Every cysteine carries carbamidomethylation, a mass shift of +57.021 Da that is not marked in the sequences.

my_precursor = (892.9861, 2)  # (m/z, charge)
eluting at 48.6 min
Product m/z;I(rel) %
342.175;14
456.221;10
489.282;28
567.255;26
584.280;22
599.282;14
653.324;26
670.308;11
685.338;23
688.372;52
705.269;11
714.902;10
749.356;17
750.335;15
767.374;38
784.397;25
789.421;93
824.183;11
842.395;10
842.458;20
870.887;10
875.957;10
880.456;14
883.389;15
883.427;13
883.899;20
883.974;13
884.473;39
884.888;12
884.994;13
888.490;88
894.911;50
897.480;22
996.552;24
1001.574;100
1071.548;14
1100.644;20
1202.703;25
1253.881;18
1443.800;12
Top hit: NLNNQTVIVTGAASGIGR
Probability correct: 99%
Not ruled out: none
Mods: none
Elemental formula: C74H129N25O26
Monoisotopic mass: 1783.9541 Da
Bond coverage: 9 of 17
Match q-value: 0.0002
Observed mass: 1783.958 Da
Stretches of unproven order: N1-N3, G11-A13, S14-R18
Explained peaks:
mz,ion
489.282,y5
688.372,y8
789.421,y9
888.490,y10
1001.574,y11
1100.644,y12
1443.800,y15
342.175,b3
456.221,b4
584.280,b5
784.397,b7
897.480,b8
996.552,b9
567.255,b5-17
767.374,b7-17
880.456,b8-17
883.974,precursor-18^2
884.473,precursor-17^2

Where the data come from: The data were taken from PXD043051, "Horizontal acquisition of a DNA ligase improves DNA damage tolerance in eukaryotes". In terms of species, the sample is from Adineta vaga. Experimental condition: material: whole animal soluble protein extract. Protease for the digest: trypsin. Acquired on timsTOF Pro.